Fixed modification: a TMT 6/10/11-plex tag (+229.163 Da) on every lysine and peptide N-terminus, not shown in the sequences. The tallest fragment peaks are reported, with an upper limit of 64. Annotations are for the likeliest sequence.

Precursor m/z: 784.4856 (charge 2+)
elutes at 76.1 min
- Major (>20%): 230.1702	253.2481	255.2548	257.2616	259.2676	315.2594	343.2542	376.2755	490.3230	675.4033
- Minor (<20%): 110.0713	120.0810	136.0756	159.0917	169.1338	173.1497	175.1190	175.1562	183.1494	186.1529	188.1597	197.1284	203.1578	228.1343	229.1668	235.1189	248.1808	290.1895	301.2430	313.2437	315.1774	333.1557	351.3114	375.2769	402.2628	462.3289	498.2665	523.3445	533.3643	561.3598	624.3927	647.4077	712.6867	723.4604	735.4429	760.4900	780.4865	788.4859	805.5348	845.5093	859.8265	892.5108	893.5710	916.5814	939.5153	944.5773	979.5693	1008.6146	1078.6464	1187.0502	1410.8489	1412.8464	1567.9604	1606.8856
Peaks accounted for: 376.2755 is y1, 523.3445 is y2, 624.3927 is y3, 723.4604 is y4, 780.4865 is y5, 893.5710 is y6, 1078.6464 is y8, 343.2542 is b1, 490.3230 is b2, 561.3598 is b3, 675.4033 is b4, 788.4859 is b5, 845.5093 is b6, 944.5773 is b7, 315.2594 is a1, 462.3289 is a2, 533.3643 is a3, 647.4077 is a4, 760.4900 is a5, 916.5814 is a7, 1567.9604 is parent, 333.1557 is internal FAN, 120.0810 is immonium F, 230.1702 is whole tag
Leading candidate: LFANLGVTFK (secure)
PTMs: only the fixed ones | Share of listed intensity explained: 44% | Bond coverage: 9 of 9 | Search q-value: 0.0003 | Protein: Glutaredoxin (KIW84_035075, A0A9D4Y0H7) | Protein's organism: Pisum sativum | Observed mass: 1566.957 Da

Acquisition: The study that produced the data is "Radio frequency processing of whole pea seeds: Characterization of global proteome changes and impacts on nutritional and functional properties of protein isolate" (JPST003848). The sample was prepared from Lathyrus oleraceus subsp. oleraceus. Experimental condition: material: seed protein isolate. The sample was digested using trypsin. Data were collected on Q Exactive.